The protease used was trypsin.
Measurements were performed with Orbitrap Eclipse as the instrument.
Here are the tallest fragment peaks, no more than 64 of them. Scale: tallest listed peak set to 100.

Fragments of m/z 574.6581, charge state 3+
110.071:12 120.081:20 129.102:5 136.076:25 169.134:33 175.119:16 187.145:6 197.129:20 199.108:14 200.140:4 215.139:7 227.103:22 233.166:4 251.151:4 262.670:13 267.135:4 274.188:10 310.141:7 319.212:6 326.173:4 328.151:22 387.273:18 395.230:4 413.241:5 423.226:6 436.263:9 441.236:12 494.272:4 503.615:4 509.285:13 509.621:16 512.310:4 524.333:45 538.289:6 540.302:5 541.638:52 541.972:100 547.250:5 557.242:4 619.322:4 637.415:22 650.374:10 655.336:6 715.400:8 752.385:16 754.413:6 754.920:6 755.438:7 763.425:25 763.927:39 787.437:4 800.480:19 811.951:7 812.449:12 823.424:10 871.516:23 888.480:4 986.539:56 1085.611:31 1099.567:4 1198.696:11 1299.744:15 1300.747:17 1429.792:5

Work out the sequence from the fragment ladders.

The precursor sits at m/z 574.6581 with charge 3+, so the neutral mass is 1720.952 Da.

y series | from C-terminus | start H2O + H+ (19.018):
y1 175.119: +156.101 = R
y2 274.188: +99.069 = V
y3 387.273: +113.085 = L/I
y4 524.333: +137.060 = H
y5 637.415: +113.082 = L/I
y6 800.480: +163.065 = Y
y7 871.516: +71.036 = A
y8 986.539: +115.023 = D
y9 1085.611: +99.072 = V
y10 1198.696: +113.085 = L/I
y11 1299.744: +101.048 = T
Intact peptide (MH+) less the final y ion: 422.22 = an open gap

b series, read from the N-terminus, beginning at a proton (1.007):
b2 197.129: +196.122 = a mass that would fit P + V
b4 423.226: +226.097 = a mass that would fit E + P

Reading, N- to C-terminus: [196.122][226.097]TLVDAYLHLVR (unresolved stretches are given as masses). Mass does not tell L from I, so L stands for either.

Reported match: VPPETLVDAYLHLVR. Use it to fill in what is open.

VP weighs 196.121, for the gap of 196.122.
PE weighs 226.095, for the gap of 226.097.
Whole peptide: calculated 1720.951 Da, measured 1720.952.

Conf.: near certain
Peak annotations: [(541.972, "y14^3 iso1"), (986.539, "y8"), (541.638, "y14^3"), (524.333, "y4"), (763.927, "y13^2 iso1"), (169.134, "a2"), (1085.611, "y9"), (763.425, "y13^2"), (136.076, "imm(Y)"), (871.516, "y7"), (637.415, "y5"), (328.151, "int. PET"), (227.103, "int. PE"), (197.129, "b2"), (800.480, "y6"), (387.273, "y3"), (1300.747, "y11 iso1"), (175.119, "y1"), (509.621, "y13^3 iso1"), (1299.744, "y11"), (199.108, "int. PE-CO"), (262.670, "y4^2"), (509.285, "y13^3"), (812.449, "y14^2 iso1"), (441.236, "int. PETL"), (110.071, "imm(H)"), (1198.696, "y10"), (650.374, "y11^2"), (274.188, "y2"), (436.263, "y7^2"), (215.139, "int. TL"), (811.951, "y14^2"), (310.141, "int. PET-H2O"), (754.920, "y13-H2O^2 iso1"), (319.212, "y5^2"), (423.226, "b4"), (538.289, "int. PPETL"), (655.336, "int. PETLVD"), (187.145, "int. TL-CO"), (754.413, "y13-H2O^2"), (540.302, "int. PETLV"), (251.151, "int. LH"), (395.230, "a4")]